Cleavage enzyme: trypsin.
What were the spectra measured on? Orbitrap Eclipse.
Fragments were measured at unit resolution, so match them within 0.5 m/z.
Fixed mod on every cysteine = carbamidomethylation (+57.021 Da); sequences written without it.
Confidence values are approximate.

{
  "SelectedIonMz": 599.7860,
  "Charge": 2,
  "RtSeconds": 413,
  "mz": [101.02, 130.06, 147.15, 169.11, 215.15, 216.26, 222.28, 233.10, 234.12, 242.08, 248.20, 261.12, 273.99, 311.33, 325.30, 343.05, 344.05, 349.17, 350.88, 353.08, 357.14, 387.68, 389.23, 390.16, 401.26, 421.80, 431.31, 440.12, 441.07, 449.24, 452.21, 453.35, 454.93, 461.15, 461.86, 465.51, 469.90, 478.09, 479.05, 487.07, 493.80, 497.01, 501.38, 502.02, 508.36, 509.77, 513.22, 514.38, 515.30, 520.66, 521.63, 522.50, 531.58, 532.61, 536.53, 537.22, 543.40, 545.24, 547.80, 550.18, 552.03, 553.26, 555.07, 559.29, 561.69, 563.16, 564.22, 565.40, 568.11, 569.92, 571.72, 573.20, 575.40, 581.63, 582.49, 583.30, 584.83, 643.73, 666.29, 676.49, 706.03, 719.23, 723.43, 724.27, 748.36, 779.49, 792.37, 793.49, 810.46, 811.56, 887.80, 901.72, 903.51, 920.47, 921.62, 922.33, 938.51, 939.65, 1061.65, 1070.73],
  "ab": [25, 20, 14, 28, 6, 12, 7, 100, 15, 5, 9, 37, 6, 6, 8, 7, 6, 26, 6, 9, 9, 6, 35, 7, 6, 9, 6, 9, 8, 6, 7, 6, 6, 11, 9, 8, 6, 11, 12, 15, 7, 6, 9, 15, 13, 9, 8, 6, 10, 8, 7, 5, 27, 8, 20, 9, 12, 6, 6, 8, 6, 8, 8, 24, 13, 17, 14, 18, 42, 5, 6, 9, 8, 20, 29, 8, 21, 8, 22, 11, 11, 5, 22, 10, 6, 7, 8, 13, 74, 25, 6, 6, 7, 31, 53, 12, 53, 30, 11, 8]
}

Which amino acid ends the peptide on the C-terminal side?
Lysine (K).

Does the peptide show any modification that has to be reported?
Yes, this peptide has oxidation on M1.

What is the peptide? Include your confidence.
M(ox)LQSGTSETTK
Probability correct: 0.99
Competing matches: -

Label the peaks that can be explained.
y1 (147.15); y2 (248.20); y3 (349.17); y5 (565.40); y6 (666.29); y7 (723.43); y8 (810.46); y9 (938.51); y9++ (469.90); b2 (261.12); b3 (389.23); b5-H2O (515.30); a2 (233.10); b3 iso1 (390.16); y7 iso1 (724.27); y8 iso1 (811.56); y9 iso1 (939.65)

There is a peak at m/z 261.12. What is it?
You are looking at b2 at m/z 261.12, which corresponds to the first 2 residues (ML), charge 1+.